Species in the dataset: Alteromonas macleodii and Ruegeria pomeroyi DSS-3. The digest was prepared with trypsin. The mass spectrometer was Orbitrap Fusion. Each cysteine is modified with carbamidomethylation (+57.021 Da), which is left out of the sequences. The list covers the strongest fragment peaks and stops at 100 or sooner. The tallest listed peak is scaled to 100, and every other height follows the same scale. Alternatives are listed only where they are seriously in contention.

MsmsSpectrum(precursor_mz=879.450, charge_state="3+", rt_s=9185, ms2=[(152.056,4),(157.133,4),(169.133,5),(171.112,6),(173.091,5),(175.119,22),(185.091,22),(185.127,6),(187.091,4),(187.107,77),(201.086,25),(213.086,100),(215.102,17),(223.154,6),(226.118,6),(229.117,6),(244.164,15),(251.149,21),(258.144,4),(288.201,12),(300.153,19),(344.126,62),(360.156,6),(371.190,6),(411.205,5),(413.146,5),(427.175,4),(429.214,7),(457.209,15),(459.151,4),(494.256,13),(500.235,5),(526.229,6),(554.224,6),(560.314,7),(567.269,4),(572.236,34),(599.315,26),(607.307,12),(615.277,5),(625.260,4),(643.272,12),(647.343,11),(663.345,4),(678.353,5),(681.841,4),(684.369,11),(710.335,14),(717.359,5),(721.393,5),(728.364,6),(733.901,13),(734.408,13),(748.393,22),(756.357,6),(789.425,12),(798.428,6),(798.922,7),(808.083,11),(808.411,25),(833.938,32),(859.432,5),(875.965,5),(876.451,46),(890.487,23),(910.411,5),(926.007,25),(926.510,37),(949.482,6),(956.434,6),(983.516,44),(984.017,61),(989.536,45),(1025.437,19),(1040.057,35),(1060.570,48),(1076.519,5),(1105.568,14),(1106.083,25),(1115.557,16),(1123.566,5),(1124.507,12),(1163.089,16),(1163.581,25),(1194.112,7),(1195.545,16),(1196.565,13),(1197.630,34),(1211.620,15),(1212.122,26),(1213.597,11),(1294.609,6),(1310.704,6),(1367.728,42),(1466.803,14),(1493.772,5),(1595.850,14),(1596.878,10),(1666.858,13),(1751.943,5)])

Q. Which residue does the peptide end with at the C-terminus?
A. Arginine [R].

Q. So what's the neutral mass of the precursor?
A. 2635.328 Da, found by subtracting 1.00728 from the m/z and multiplying the difference by 3.

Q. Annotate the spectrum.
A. 213.086: int(PD), 187.107: a2, 344.126: int(PDM), 984.017: y19(2+) 13C, 1060.570: y10, 876.451: y8, 989.536: y9, 983.516: y19(2+), 1367.728: y13, 926.510: y18(2+) 13C, 1040.057: y20(2+), 572.236: int(PDMLD), 1197.630: y11, 833.938: y16(2+), 1212.122: y23(2+) 13C, 599.315: y11(2+), 1163.581: y22(2+) 13C, 926.007: y18(2+), 808.411: y23(3+) 13C, 201.086: int(AE), 890.487: y17(2+), 185.091: int(PD-CO), 175.119: y1, 748.393: y7, 251.149: int(LH), 300.153: int(LDA), 215.102: b2, 1115.557: b22-H2O(2+), 1163.089: y22(2+), 457.209: int(PDML), 1211.620: y23(2+), 1466.803: y14, 1105.568: y21(2+), 1595.850: y15, 734.408: y14(2+) 13C, 733.901: y14(2+), 1666.858: y16, 288.201: y2, 643.272: int(PDMLDA), 789.425: y15-H2O(2+), 647.343: y6, 684.369: y13(2+), 808.083: y23(3+), 560.314: y5, 798.922: y15(2+) 13C, 223.154: int(LH-CO), 371.190: int(DALA), 360.156: int(DML), 229.117: int(LD), 1310.704: y12, 798.428: y15(2+), 171.112: int(GL), 185.127: int(AL), 173.091: int(AE-CO), 859.432: y8-NH3, 427.175: b4, 157.133: int(AL-CO)

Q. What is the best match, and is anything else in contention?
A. DVPDMLDALAEVGLHAIQTSGNTIR
Match probability: 99%
Alternatives: nothing close